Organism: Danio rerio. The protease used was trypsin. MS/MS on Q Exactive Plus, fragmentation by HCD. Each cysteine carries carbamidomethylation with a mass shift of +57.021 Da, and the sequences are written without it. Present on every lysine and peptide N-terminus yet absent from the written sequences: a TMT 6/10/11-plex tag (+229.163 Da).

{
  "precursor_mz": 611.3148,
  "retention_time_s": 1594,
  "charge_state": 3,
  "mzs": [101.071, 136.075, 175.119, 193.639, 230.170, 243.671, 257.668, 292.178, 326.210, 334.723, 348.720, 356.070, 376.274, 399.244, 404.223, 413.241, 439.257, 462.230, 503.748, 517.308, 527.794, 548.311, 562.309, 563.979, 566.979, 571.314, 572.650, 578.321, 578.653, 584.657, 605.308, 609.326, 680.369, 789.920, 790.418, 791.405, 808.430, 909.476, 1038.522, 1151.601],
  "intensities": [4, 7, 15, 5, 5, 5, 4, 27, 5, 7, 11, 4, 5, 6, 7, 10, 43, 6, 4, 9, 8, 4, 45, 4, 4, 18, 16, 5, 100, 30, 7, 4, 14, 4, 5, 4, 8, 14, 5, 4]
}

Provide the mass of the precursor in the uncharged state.
The value is 1830.923 Da, the product of (m/z − 1.00728) and 3.

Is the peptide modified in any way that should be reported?
Yes. Modification entry: phosphorylation on S3.

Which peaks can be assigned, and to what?
175.119: y1 +R, 404.223: y3 +TQ, 517.308: y4 +L, 680.369: y5 +Y, 808.430: y6 +Q, 909.476: y7 +T, 1038.522: y8 +E, 1151.601: y9 +L, 193.639: b1^2 +R, 257.668: b2^2 +Q, 462.230: b5^2 +S[Phospho]LE, 790.418: y6-18, 791.405: y6-17, 292.178: b3-98^2, 348.720: b4-98^2, 413.241: b5-98^2, 503.748: b6-18^2, 527.794: b7-98^2, 609.326: b8-98^2, 578.653: precursor-98^3, 605.308: precursor-18^3, 101.071: Imm-Q, 136.075: Imm-Y, 230.170: whole tag

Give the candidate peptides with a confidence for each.
RQS[Phospho]LETQYLTQR
Probability: 99%
Runners-up: none found

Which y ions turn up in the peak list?
y1, y3, y4, y5, y6, y7, y8 and y9.

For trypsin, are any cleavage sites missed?
n = 1; after R1.

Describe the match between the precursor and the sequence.
Calculation gives m/z 611.3137, hence an error of +1.8 ppm.

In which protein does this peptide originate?
non-specific serine/threonine protein kinase (sik2a, A0A8M1P999), residues 657 to 668.